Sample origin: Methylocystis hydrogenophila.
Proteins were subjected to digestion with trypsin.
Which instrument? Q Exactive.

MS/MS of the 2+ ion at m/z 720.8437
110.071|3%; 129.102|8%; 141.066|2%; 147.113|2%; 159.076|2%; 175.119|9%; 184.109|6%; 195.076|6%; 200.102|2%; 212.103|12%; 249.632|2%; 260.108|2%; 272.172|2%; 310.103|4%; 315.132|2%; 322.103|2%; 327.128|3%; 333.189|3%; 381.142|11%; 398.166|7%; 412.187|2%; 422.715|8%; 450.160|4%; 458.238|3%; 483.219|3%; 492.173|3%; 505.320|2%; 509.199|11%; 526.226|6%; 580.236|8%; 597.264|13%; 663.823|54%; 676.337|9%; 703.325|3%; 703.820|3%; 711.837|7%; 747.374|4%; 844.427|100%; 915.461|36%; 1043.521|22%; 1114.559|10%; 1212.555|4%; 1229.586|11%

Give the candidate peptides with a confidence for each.
NPDAQAPAGGASASAR, very high, 99%

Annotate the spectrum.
[(141.066, "int(AS-H2O)"), (159.076, "int(AS)"), (175.119, "y1"), (184.109, "a2"), (195.076, "b2-NH3"), (200.102, "int(AQ)"), (212.103, "b2"), (310.103, "b3-NH3"), (315.132, "int(DAQ)"), (327.128, "b3"), (333.189, "y3"), (381.142, "b4-NH3"), (398.166, "b4"), (422.715, "y10²⁺"), (458.238, "y11²⁺"), (483.219, "int(PDAQA)"), (509.199, "b5-NH3"), (526.226, "b5"), (580.236, "b6-NH3"), (597.264, "b6"), (663.823, "y15²⁺"), (676.337, "y8"), (711.837, "prec-H2O²⁺"), (747.374, "y9"), (844.427, "y10"), (915.461, "y11"), (1043.521, "y12"), (1114.559, "y13"), (1212.555, "y14-NH3"), (1229.586, "y14")]

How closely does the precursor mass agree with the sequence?
The m/z calculates to 720.8449, so the error is -1.7 ppm.

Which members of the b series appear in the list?
b2, b3, b4, b5 and b6.